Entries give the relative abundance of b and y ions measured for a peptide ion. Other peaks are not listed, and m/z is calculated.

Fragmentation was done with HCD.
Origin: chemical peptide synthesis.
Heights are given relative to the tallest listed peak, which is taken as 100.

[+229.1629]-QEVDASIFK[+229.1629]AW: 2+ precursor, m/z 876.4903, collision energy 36
205.097 1 y1
358.229 39 b1
487.271 59 b2
586.340 26 b3
633.392 28 y3
701.367 100 b4
738.927 93 b9++
772.404 34 b5
774.445 56 b10++
780.461 42 y4
859.436 55 b6
893.545 16 y5
972.520 31 b7
980.577 22 y6
1051.614 44 y7
1119.588 30 b8
1166.641 24 y8
1265.709 15 y9
1394.752 22 y10

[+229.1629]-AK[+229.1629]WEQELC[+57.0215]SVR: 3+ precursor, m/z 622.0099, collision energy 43
175.119 92 y1
274.187 10 y2
301.207 29 b1
329.736 20 b2++
361.219 14 y3
422.776 19 b3++
487.297 52 b4++
521.250 13 y4
551.326 44 b5++
615.848 100 b6++
634.334 30 y5
672.390 20 b7++
752.405 4 b8++
763.377 11 y6
782.411 6 y10++
845.455 6 b10++
891.435 19 y7
973.587 3 b4
1020.478 9 y8
1206.557 11 y9

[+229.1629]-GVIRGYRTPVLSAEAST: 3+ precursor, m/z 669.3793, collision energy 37
120.066 46 y1
207.098 44 y2
287.192 2 b1
328.226 10 b4++
386.260 6 b2
499.344 4 b3
516.319 8 b7++
615.369 10 b9++
664.904 12 b10++
721.446 8 b11++
764.962 18 b12++
800.480 20 b13++
865.002 100 b14++
900.520 24 b15++
944.036 6 b16++
1351.685 2 y13